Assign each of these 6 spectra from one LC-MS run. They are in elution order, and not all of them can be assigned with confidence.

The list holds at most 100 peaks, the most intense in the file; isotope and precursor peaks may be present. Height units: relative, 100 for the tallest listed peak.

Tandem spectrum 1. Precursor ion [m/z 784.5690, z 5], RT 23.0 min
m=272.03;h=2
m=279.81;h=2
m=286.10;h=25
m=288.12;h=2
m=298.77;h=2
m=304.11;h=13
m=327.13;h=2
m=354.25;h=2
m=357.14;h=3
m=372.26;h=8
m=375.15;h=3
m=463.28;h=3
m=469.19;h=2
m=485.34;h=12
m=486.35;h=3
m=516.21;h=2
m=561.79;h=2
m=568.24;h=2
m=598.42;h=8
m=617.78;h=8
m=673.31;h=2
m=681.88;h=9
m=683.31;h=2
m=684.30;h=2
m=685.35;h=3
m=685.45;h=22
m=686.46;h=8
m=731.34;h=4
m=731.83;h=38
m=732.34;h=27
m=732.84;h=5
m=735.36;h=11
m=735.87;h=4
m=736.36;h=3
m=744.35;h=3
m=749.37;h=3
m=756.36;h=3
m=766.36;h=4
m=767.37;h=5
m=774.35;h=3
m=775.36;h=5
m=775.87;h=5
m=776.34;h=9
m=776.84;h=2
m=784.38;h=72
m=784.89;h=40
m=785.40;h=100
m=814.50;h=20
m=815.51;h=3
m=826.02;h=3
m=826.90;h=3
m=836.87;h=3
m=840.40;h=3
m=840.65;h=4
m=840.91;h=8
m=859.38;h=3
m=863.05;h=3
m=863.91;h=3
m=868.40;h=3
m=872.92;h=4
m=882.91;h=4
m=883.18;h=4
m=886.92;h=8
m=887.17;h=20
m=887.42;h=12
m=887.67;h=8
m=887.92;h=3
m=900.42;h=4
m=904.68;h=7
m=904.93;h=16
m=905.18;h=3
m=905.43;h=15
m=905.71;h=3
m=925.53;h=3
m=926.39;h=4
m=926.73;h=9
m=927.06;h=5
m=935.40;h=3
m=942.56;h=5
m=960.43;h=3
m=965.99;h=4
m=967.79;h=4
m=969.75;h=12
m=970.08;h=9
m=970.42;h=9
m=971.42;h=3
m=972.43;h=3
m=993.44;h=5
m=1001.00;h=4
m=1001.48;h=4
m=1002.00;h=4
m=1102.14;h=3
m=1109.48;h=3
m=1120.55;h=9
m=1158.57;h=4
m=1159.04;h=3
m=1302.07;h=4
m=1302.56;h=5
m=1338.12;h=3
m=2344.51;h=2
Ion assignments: no assignments
Candidates, best first: unknown

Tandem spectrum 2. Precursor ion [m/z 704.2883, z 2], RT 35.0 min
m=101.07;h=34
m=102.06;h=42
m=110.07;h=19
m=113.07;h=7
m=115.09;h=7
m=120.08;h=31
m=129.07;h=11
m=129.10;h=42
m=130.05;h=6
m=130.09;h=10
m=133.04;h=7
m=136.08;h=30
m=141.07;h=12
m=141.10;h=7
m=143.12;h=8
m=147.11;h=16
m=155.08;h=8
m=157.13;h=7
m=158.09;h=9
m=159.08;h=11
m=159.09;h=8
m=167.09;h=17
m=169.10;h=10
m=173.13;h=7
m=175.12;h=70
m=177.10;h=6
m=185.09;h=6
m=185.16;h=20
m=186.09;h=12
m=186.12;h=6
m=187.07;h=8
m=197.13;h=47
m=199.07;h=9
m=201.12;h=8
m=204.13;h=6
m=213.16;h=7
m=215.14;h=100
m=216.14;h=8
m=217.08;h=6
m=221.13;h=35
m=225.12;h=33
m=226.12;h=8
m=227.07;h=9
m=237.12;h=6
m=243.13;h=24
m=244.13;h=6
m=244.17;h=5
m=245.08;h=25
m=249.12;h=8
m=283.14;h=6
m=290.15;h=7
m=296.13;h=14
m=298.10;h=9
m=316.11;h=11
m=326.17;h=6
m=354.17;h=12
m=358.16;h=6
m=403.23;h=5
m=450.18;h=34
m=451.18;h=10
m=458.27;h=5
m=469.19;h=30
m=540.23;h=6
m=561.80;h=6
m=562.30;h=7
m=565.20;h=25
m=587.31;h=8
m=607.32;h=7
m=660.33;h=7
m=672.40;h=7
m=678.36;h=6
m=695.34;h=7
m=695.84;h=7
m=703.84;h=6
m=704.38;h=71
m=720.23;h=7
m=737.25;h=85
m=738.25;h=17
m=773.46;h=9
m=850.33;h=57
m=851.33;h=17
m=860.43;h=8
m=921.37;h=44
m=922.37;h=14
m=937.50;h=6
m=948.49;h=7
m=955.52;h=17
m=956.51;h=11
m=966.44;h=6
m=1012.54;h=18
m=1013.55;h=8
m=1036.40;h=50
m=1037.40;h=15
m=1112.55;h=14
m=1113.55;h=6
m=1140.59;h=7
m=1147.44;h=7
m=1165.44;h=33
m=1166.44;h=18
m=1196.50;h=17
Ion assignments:
- y(1)+ +R, 175.12
- y(2)+ +D, 290.15
- y(3)+ +C(cam), 450.18
- y(4)+ +D, 565.20
- y(5)+ +D(cam), 737.25
- y(6)+ +L, 850.33
- y(7)+ +A, 921.37
- y(8)+ +D, 1036.40
- y(9)+ +E, 1165.44
- b(2)+ +EL, 243.13
- y(1)-NH3+, 158.09
- y(5)-NH3+, 720.23
- y(9)-H2O+, 1147.44
- b(2)-H2O+, 225.12
- b(3)-H2O+, 354.17
- b(4)-H2O+, 469.19
- b(5)-H2O+, 540.23
- a(1)+, 102.06
- a(2)+, 215.14
- DA-CO internal, 159.08
- DA internal, 187.07
- ED-CO internal, 217.08
- ED-H2O internal, 227.07
- ED internal, 245.08
- EDA-H2O internal, 298.10
- EDA internal, 316.11
- LED internal, 358.16
- Imm-C(cam), 133.04
- a(2)+ isotope, 216.14
- y(3)+ isotope, 451.18
- y(5)+ isotope, 738.25
- y(6)+ isotope, 851.33
- y(7)+ isotope, 922.37
- y(8)+ isotope, 1037.40
- y(9)+ isotope, 1166.44
Candidates, best first: {"ELEDALD(cam)DC(cam)DR": "medium"}

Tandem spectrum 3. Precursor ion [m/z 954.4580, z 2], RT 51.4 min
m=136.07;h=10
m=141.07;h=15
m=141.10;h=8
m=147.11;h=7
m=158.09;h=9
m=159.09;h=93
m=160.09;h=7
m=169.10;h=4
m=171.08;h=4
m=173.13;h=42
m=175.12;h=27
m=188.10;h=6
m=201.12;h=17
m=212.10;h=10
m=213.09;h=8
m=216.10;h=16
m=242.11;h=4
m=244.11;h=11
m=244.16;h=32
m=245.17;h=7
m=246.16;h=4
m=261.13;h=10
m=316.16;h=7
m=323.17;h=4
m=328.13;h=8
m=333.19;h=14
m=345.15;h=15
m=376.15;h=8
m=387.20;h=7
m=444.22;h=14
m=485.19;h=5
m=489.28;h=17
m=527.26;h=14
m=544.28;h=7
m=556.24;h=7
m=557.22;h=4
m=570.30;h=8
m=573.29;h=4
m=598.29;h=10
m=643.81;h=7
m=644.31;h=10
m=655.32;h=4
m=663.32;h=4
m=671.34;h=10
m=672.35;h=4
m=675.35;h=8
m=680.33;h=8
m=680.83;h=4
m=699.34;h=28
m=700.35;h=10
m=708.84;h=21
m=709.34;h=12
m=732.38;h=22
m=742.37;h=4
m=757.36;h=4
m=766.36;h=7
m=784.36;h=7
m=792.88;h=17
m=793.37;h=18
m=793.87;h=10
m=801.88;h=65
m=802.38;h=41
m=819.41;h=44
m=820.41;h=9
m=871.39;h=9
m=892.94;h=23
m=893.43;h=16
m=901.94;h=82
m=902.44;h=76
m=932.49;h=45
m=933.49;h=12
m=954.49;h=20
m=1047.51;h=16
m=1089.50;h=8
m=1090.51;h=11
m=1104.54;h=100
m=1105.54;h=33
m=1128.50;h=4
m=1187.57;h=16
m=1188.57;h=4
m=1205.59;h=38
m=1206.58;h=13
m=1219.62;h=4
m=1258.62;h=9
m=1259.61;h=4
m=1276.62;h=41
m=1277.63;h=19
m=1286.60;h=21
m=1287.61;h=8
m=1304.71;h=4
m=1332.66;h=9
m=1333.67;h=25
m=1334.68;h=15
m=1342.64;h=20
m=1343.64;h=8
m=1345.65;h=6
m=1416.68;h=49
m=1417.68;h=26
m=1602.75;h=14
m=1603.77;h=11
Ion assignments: no assignments
Candidates, best first: no reliable match

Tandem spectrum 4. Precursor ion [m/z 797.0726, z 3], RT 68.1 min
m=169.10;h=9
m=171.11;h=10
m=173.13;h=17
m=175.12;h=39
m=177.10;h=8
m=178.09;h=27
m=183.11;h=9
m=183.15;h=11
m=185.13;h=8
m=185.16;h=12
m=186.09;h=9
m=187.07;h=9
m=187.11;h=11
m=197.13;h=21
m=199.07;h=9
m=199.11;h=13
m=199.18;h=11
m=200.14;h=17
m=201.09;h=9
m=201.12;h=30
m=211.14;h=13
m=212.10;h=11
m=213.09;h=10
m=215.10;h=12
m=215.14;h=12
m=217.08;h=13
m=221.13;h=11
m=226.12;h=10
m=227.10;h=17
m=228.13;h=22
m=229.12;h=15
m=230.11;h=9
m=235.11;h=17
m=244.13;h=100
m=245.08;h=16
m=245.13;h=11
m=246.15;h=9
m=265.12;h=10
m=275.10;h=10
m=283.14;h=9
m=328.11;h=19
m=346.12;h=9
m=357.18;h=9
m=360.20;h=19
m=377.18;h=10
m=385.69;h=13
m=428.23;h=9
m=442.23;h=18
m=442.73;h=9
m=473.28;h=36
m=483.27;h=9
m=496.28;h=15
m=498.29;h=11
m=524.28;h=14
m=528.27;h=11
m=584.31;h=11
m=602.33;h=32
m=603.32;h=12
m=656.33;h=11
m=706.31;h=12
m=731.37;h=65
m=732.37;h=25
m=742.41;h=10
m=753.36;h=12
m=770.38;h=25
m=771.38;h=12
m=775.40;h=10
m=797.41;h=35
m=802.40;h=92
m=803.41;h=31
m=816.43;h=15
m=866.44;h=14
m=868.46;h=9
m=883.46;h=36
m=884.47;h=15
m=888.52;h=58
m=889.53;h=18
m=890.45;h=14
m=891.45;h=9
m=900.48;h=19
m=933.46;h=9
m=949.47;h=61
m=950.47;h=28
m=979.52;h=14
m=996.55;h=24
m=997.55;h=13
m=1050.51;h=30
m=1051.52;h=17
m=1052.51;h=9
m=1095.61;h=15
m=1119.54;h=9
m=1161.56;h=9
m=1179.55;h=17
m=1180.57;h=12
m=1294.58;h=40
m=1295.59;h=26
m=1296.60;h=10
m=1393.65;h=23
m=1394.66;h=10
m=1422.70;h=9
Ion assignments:
- y(1)+ +R, 175.12
- y(2)+ +A, 246.15
- y(3)+ +N, 360.20
- y(4)+ +I, 473.28
- y(5)+ +E, 602.33
- y(6)+ +E, 731.37
- y(7)+ +A, 802.40
- y(8)+ +F, 949.47
- y(9)+ +T, 1050.51
- y(10)+ +E, 1179.55
- y(11)+ +D, 1294.58
- y(12)+ +V, 1393.65
- b(4)+, 528.27
- b(5)+ +Q, 656.33
- b(6)+ +N, 770.38
- b(6)++, 385.69
- b(7)+ +L, 883.46
- b(7)++, 442.23
- b(8)+ +L, 996.55
- b(9)+ +V, 1095.61
- y(5)-H2O+, 584.31
- y(6)-H2O++, 357.18
- y(10)-H2O+, 1161.56
- b(2)-NH3+, 226.12
- b(6)-NH3+, 753.36
- b(6)-NH3++, 377.18
- b(7)-NH3+, 866.44
- b(8)-NH3+, 979.52
- b(12)-H2O+, 1422.70
- NA internal, 186.09
- VD-CO internal, 187.11
- NL-CO internal, 200.14
- AE internal, 201.09
- VD internal, 215.10
- DE-CO internal, 217.08
- NL internal, 228.13
- DE internal, 245.08
- DET-H2O internal, 328.11
- DET internal, 346.12
- b(7)++ isotope, 442.73
- y(5)+ isotope, 603.32
- y(6)+ isotope, 732.37
- b(6)+ isotope, 771.38
- y(7)+ isotope, 803.41
- b(7)+ isotope, 884.47
- y(8)+ isotope, 950.47
- b(8)+ isotope, 997.55
- y(9)+ isotope, 1051.52
- y(11)+ isotope, 1295.59
- y(11)+ 2nd isotope, 1296.60
- y(12)+ isotope, 1394.66
Candidates, best first: {"NKD(cam)LQNLLVDETFAEEINAR": "very low", "(cam)-NKDLQNLLVDETFAEEINAR": "very low", "NK(cam)DLQNLLVDETFAEEINAR": "very low"}

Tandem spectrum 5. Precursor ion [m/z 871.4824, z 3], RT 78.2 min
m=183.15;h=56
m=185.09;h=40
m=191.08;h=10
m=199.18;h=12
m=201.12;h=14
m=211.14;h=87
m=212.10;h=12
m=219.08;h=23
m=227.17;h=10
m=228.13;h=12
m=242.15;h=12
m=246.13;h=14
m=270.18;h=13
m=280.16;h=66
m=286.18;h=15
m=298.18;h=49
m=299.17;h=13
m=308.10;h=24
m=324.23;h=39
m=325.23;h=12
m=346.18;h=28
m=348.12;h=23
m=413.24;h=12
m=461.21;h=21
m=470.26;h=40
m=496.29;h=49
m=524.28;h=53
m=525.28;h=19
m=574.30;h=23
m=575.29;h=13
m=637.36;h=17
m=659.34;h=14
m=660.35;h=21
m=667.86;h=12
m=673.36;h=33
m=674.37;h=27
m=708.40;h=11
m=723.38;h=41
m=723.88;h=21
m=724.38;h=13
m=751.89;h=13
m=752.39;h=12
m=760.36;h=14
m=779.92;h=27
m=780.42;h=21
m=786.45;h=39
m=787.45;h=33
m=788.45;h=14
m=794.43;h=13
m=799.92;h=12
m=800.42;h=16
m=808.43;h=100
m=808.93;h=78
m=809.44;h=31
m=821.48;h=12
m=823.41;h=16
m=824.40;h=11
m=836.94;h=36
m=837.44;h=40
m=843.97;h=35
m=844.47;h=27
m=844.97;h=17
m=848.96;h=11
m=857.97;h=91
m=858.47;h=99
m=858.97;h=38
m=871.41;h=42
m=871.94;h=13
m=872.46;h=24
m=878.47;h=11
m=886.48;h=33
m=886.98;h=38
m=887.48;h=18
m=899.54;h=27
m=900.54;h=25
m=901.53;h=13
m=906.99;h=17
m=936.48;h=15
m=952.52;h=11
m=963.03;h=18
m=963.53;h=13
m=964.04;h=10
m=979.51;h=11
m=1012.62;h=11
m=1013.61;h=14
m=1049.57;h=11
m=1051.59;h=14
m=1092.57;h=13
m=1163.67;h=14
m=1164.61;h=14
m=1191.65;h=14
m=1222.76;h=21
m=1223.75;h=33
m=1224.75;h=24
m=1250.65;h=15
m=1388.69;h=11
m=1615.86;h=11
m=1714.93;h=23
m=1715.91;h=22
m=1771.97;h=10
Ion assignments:
- y(3)+ +NGR, 346.18
- y(6)+ +VID, 673.36
- y(7)+ +I, 786.45
- y(8)+ +I, 899.54
- y(9)+ +L, 1012.62
- y(11)+ +PL, 1222.76
- b(2)+ +M(ox)A, 219.08
- b(3)+ +E, 348.12
- b(4)+ +L, 461.21
- b(5)+ +L, 574.30
- b(7)+ +N(deam)A, 760.36
- b(13)+, 1388.69
- b(15)++ +PL, 799.92
- a(2)+, 191.08
- y(6)+ isotope, 674.37
- y(7)+ isotope, 787.45
- y(7)+ 2nd isotope, 788.45
- b(15)++ isotope, 800.42
- y(8)+ isotope, 900.54
- y(9)+ isotope, 1013.61
Candidates, best first: {"M(ox)AELLN(deam)AASKDNLPLLIIVIDNGR selected as M+2": "medium", "M(ox)AELLNAASKDN(deam)LPLLIIVIDNGR selected as M+2": "very low"}
Protein: Transketolase-like pyrimidine-binding domain-containing protein (PTTT1_LOCUS10508, A0A8J9SH34) | Taxon: Phaeodactylum tricornutum

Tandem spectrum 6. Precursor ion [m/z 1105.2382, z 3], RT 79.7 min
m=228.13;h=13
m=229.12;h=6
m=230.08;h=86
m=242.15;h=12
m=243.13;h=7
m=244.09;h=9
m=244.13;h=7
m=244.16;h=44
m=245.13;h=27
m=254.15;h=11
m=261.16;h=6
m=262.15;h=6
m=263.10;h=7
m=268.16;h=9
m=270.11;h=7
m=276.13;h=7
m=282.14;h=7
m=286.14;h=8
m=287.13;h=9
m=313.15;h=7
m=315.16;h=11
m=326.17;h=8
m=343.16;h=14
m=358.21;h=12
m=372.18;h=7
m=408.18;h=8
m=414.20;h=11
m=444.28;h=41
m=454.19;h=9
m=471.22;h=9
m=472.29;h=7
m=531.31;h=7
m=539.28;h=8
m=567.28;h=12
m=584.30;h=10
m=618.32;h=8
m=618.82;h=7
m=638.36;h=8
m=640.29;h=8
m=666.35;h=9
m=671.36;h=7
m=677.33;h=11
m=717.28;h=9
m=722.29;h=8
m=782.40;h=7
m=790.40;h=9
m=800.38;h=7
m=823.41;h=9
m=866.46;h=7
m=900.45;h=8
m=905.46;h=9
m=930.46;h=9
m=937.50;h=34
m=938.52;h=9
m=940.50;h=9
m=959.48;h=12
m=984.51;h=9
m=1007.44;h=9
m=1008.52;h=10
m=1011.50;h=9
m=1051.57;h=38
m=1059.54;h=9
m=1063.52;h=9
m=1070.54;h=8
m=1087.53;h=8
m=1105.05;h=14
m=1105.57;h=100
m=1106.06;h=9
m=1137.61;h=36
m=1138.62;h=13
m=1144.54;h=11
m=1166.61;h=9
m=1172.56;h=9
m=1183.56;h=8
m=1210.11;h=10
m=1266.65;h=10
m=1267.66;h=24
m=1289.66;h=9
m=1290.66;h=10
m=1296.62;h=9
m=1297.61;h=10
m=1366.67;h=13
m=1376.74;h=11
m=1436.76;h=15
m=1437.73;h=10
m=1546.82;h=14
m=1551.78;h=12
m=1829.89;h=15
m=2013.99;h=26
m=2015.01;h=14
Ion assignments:
- y(4)+, 444.28
- y(5)+ +H(cam), 638.36
- y(7)+ +EV, 866.46
- y(8)+ +A, 937.50
- y(10)+ +SI, 1137.61
- y(11)+ +E, 1266.65
- y(13)+ +GL, 1436.76
- y(14)+ +D, 1551.78
- y(18)+, 2013.99
- b(2)+ +DN, 230.08
- b(3)+ +I, 343.16
- b(4)+ +A, 414.20
- b(5)+ +G, 471.22
- b(6)+ +L, 584.30
- b(5)-NH3+, 454.19
- b(6)-NH3+, 567.28
- b(7)-NH3+, 666.35
- b(17)-H2O++, 930.46
- b(18)-NH3++, 959.48
- a(3)+, 315.16
- IAG internal, 242.15
- DGL internal, 286.14
- NPT internal, 313.15
- y(10)+ isotope, 1138.62
- y(18)+ isotope, 2015.01
Candidates, best first: {"DNIAGLVDFLKNPTTYDGLESIAEVH(cam)PSIK": "low"}

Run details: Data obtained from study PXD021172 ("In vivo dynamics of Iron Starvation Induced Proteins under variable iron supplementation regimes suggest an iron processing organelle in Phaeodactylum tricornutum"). Organism(s): Phaeodactylum tricornutum. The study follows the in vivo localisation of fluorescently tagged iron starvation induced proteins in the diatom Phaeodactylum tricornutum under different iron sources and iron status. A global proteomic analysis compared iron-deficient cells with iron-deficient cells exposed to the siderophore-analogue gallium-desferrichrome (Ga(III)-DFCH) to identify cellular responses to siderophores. Recorded for this sample: material: cells. The proteins were cleaved with trypsin. Measurements were performed with Q Exactive Plus as the instrument.